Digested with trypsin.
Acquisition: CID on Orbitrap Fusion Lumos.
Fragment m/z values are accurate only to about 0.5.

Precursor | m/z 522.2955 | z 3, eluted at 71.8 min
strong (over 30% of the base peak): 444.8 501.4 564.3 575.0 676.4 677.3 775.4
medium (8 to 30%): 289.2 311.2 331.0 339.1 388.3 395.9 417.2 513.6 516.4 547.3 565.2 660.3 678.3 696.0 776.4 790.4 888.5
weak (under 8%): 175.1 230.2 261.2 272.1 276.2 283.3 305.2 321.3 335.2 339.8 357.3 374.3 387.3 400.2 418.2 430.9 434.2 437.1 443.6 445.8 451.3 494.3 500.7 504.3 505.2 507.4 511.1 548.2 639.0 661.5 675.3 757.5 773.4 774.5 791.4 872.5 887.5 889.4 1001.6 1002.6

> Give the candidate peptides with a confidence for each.
[TMTpro]-ELEVLLM[Oxidation]QNR
Estimated probability: 99%
Could also be: none close

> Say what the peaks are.
175.1,y1+
272.1,y2-NH3+
289.2,y2+
339.1,y5++
388.3,b4++
395.9,y6++
400.2,y3-NH3+
417.2,y3+
418.2,y3+ isotope
434.2,b1+
444.8,b5++
501.4,b6++
516.4,precursor-H2O+++
547.3,b2+
548.2,b2+ isotope
564.3,y4+
565.2,y4+ isotope
575.0,b7++
639.0,b8++
660.3,y5-NH3+
661.5,y5-NH3+ isotope
676.4,b3+
677.3,y5+
678.3,y5+ isotope
696.0,b9++
773.4,y6-NH3+
775.4,b4+
776.4,b4+ isotope
790.4,y6+
791.4,y6+ isotope
888.5,b5+
1001.6,b6+
1002.6,b6+ isotope

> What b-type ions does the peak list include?
b1, b2, b3, b4, b5, b6, b7, b8 and b9.

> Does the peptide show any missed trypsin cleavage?
Missed sites: 0.